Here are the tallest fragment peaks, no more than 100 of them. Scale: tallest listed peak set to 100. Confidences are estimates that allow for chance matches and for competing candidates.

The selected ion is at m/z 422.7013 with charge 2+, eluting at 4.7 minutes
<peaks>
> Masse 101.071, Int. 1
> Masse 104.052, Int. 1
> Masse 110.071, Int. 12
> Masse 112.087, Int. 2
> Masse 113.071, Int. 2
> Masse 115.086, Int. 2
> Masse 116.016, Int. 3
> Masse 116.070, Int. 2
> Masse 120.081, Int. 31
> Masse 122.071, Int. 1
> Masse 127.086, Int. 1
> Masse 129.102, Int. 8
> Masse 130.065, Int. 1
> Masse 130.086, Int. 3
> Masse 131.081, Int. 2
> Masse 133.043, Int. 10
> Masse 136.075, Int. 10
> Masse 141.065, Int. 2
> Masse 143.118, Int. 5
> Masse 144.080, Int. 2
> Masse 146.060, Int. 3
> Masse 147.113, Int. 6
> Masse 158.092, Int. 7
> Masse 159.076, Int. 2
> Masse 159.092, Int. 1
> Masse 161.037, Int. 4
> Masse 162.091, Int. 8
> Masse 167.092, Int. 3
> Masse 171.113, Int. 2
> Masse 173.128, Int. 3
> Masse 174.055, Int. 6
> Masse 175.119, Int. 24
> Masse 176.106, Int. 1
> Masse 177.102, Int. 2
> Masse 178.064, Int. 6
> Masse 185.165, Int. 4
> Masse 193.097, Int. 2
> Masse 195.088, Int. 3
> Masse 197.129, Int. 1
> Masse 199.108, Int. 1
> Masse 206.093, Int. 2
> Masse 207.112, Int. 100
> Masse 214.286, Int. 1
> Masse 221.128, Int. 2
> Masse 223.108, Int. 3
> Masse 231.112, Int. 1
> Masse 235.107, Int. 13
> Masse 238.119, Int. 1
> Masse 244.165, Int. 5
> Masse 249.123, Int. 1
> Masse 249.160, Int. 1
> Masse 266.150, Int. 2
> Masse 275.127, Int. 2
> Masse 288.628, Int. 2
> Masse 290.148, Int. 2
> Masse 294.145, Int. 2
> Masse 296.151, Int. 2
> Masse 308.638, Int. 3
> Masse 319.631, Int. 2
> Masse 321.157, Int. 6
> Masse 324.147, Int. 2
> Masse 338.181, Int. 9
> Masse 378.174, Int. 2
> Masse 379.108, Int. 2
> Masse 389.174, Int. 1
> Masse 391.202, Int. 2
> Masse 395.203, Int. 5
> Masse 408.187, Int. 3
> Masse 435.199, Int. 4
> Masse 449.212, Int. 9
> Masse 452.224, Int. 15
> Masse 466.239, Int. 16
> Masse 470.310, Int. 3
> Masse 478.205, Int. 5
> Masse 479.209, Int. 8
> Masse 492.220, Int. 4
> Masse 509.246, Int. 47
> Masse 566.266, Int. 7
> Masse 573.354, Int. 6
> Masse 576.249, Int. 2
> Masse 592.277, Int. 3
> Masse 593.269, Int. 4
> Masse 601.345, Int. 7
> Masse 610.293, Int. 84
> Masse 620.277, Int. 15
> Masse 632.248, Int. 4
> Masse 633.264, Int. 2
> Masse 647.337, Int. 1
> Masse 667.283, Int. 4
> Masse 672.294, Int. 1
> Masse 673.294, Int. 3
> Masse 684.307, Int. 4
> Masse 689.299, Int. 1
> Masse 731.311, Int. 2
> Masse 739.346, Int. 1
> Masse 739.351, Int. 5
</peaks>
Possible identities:
1) SFTGGGYR (prob. 0.99)
Formula: C37H53N11O12; Monoisotopic mass: 843.3875 Da; Matched intensity: 60%; Measured neutral mass: 843.388 Da
Peak annotations:
mz,ion
207.112,a2
610.293,y6
509.246,y5
120.081,imm(F)
175.119,y1
452.224,y4
235.107,b2
136.075,imm(Y)
338.181,y2
158.092,y1-NH3
321.157,y2-NH3
739.351,y7-H2O
395.203,y3
492.220,y5-NH3
593.269,y6-NH3
435.199,y4-NH3
592.277,y6-H2O
221.128,int(FT-CO)
141.065,int(TG-H2O)
378.174,y3-NH3
112.087,imm(R-NH3)
131.081,int(TG-CO)
159.076,int(TG)
249.123,int(FT)
231.112,int(FT-H2O)

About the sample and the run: The digesting enzyme was trypsin. Instrument | Orbitrap Fusion Lumos.